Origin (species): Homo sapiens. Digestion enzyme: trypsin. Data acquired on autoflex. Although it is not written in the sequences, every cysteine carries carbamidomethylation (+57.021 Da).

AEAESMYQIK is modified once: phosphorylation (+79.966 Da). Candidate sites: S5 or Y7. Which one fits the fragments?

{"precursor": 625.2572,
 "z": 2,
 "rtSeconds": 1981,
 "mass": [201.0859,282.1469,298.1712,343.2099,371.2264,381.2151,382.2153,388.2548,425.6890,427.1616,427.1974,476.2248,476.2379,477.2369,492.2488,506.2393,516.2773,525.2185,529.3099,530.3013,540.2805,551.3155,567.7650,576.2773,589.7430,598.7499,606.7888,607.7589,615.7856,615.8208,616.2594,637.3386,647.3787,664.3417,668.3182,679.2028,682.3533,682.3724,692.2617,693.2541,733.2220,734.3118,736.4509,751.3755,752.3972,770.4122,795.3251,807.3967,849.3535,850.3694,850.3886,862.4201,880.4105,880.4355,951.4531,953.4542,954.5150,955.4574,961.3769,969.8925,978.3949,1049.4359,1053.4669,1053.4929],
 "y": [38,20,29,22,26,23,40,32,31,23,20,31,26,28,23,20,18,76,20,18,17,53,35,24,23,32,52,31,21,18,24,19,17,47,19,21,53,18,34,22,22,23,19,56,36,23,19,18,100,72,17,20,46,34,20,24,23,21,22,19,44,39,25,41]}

The site is S5: AEAES[+79.9663]MYQIK. Ion(s) y4+ at 551.3155 and y5+ at 682.3533: match for S5, no match for Y7.

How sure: 0.99
What each peak is: {"b2+": 201.0859, "y3-NH3+": 371.2264, "y3+": 388.2548, "y8-H3PO4++": 476.2379, "y8++": 525.2185, "y4+": 551.3155, "precursor-H3PO4++": 576.2773, "y9++": 589.7430, "precursor-H2O++": 616.2594, "y5+": 682.3533, "y6-H3PO4+": 751.3755, "y6+": 849.3535, "y7-H3PO4+": 880.4105, "y8-H3PO4+": 951.4531, "y7-NH3+": 961.3769, "y7+": 978.3949, "y8+": 1049.4359}